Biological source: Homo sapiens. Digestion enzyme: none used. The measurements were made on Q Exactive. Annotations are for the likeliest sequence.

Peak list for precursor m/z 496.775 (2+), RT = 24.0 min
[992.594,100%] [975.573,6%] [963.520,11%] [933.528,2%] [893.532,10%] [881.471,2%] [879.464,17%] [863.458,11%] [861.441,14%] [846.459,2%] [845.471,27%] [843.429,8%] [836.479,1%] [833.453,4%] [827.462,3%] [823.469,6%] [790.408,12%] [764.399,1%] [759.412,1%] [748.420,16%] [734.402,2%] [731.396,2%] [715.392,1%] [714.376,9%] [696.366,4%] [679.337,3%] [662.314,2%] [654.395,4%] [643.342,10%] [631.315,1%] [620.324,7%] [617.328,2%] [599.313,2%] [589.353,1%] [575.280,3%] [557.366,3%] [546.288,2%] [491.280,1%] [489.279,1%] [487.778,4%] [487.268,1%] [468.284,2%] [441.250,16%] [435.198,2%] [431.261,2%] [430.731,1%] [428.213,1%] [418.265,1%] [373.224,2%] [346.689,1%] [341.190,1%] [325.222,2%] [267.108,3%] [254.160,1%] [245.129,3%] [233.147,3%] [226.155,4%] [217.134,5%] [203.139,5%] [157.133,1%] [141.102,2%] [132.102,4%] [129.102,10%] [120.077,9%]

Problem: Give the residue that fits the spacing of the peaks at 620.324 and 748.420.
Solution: Peak-to-peak difference 128.096; matches lysine (K), residue mass 128.095.

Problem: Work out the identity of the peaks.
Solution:
132.102  y1
203.139  y2
418.265  y4
620.324  y6
748.420  y7
845.471  y8
245.129  b2
373.224  b3
575.280  b5
662.314  b6
790.408  b7
861.441  b8
731.396  y7-NH3
827.462  y8-H2O
843.429  b8-H2O
217.134  a2
833.453  a8
428.213  PKSD internal
643.342  PKSDSK internal

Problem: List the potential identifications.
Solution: FPKSDSKAL
Est. probability: 99%

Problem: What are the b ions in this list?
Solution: b2, b3, b5, b6, b7 and b8.

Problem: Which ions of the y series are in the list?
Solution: y1, y2, y4, y6, y7 and y8.

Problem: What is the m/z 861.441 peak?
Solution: That peak, m/z 861.441, is b8: the first 8 residues (FPKSDSKA), charge 1+.

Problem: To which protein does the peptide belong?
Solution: Mitogen-activated protein kinase 3 (MAPK3, P27361), residues 296 to 304.